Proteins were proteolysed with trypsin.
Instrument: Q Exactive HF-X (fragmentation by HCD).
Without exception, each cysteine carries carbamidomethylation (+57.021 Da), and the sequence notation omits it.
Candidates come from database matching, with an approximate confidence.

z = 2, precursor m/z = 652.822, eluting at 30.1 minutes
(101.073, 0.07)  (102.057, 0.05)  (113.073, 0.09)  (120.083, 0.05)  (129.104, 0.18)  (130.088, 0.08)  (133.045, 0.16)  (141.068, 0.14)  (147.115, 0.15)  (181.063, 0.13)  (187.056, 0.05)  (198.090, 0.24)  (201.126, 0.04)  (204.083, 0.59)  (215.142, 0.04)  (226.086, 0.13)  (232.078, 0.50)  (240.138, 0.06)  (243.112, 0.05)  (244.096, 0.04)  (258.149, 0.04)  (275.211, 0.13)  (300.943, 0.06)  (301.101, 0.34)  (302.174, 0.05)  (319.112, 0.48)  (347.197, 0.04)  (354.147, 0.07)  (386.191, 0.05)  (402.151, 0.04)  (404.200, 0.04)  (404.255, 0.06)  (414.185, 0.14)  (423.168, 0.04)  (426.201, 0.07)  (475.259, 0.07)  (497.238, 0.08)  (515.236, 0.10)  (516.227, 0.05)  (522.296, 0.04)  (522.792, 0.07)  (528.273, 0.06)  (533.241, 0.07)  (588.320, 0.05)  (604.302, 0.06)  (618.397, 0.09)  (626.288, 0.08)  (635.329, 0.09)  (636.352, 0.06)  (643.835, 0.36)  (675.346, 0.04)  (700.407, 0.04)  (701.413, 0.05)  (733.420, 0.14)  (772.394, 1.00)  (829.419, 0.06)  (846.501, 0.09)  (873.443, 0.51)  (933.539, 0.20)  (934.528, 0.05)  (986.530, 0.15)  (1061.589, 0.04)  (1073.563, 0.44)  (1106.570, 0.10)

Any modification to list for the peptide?
No, there is none to report.

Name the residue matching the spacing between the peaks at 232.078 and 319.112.
The spacing comes out at 87.034. That corresponds to serine (S), residue mass 87.032.

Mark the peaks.
  147.115 y1 +K
  347.197 y3 +AE
  475.259 y4 +Q
  604.302 y5 +E
  675.346 y6 +A
  772.394 y7 +P
  873.443 y8 +T
  986.530 y9 +L
  1073.563 y10 +S
  232.078 b2 +CA
  319.112 b3 +S
  533.241 b5 +LT
  129.104 y1-H2O
  130.088 y1-NH3
  258.149 y2-H2O
  301.101 b3-H2O
  414.185 b4-H2O
  515.236 b5-H2O
  133.045 a1
  204.083 a2
  201.126 int. SL
  215.142 int. LT
  302.174 int. SLT
  426.201 int. PAEQ
  626.288 int. PAEQAE
  101.073 imm Q
  102.057 imm E

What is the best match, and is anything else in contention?
CASLTPAEQAEK (confidence 0.99)
Probably mixed in: ENQSLDTIEKK (2+), giving b2 244.096, y2 275.211, y3 404.255, y6 733.420, y7 846.501, y8 933.539